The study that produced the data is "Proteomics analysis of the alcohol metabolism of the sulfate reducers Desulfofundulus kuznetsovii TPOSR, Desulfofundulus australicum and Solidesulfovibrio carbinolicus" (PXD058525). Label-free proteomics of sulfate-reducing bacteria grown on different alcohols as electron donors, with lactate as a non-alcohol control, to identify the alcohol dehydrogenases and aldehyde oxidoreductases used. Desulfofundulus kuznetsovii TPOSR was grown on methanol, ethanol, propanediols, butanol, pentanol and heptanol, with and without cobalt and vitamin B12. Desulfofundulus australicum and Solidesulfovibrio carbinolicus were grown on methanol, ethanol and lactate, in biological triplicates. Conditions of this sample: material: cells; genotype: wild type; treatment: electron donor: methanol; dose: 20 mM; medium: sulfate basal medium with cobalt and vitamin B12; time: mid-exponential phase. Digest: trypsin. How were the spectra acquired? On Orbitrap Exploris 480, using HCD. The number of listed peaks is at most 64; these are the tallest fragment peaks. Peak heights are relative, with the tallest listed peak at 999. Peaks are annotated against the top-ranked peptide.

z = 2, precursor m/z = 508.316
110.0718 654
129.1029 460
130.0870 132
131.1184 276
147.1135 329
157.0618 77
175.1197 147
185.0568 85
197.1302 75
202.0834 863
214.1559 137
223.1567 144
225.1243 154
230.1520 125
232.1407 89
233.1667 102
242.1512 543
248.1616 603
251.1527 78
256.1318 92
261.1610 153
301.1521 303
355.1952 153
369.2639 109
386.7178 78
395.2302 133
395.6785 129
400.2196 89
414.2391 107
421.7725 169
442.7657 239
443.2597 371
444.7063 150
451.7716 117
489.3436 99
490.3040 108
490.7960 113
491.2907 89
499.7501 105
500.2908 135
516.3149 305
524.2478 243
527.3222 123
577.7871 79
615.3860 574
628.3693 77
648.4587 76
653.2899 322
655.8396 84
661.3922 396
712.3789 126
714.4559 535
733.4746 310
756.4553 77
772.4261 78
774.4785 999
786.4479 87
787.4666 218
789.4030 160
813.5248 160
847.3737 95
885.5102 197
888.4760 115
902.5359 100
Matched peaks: 147.1135 is y1 +K, 248.1616 is y2 +T, 489.3436 is y4 +KL, 661.3922 is y6 +GD, 774.4785 is y7 +L, 902.5359 is y8 +Q, 451.7716 is y8^2, 242.1512 is b2 +IQ, 129.1029 is y1-18, 130.0870 is y1-17, 230.1520 is y2-18, 885.5102 is y8-17, 442.7657 is y8-18^2, 443.2597 is y8-17^2, 225.1243 is b2-17, 395.2302 is b4-17, 214.1559 is a2, 414.2391 is internal-LGDK
Plausible peptides:
#1 IQLGDKLTK (99%)
Formula: C45H82N12O14
Bond coverage: 6 of 8
Protein match: Cell division protein FtsZ (ftsZ, A0A4P6HLA6)
Position in protein: 59-67
Measured neutral mass: 1014.617 Da
Residues the ladder does not order: G4-D5, K6-L7
Probable second peptide in the scan: SNVVVGQAIK (2+), giving 202.0834 is b2, 301.1521 is b3, 400.2196 is b4, 516.3149 is y5, 615.3860 is y6, 714.4559 is y7, 813.5248 is y8